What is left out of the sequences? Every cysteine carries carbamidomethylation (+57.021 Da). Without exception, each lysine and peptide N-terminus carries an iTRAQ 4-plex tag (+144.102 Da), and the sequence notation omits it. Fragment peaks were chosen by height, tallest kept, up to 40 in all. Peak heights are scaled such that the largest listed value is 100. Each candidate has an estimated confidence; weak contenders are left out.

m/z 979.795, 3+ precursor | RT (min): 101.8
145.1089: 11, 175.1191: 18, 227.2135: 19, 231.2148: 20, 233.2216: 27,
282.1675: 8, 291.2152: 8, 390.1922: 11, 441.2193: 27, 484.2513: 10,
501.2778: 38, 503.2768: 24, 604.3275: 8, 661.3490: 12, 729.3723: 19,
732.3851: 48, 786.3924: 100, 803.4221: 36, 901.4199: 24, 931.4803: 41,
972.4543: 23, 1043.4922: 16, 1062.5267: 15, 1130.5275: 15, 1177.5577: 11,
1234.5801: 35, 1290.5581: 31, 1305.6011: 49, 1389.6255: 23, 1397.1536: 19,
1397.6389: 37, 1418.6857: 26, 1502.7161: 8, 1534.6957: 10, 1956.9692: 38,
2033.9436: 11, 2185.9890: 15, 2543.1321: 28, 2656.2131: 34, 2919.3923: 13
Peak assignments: 175.1191 [y1 +R], 501.2778 [y4 +PQT], 729.3723 [y6 +PM], 786.3924 [y7 +G], 901.4199 [y8 +D], 972.4543 [y9 +A], 1043.4922 [y10 +A], 1130.5275 [y11 +S], 1290.5581 [y12 +C], 1389.6255 [y13 +V], 1502.7161 [y14 +L], 390.1922 [b2 +NM], 503.2768 [b3 +I], 604.3275 [b4 +T], 661.3490 [b5 +G], 732.3851 [b6 +A], 803.4221 [b7 +A], 931.4803 [b8 +Q], 484.2513 [y4-NH3], 145.1089 [whole tag]
ID: NMITGAAQM[Oxidation]DGAILVCSAADGPMPQTR selected as M+1
How sure: 0.90
Also possible: nothing close
Mods: oxidation on M9 | Formula: C117[13C]3H202N35[15N]O41S4 | Bond coverage: 18 of 26 | Stretches of unproven order: N1-M2, M9-I13, P22-M23, P24-T26

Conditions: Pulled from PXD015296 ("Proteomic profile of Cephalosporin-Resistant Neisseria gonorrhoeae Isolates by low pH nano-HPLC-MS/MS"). Organism: Neisseria gonorrhoeae. Sample conditions: material: cells; medium: GC agar; time: 20 h growth; extract: whole-cell lysate, tryptic peptides; itraq channels: reference strain ATCC 49226 (114) and three cephalosporin-resistant clinical isolates (115, 116, 117). Enzymatic digestion was performed using trypsin. MS used: Q Exactive.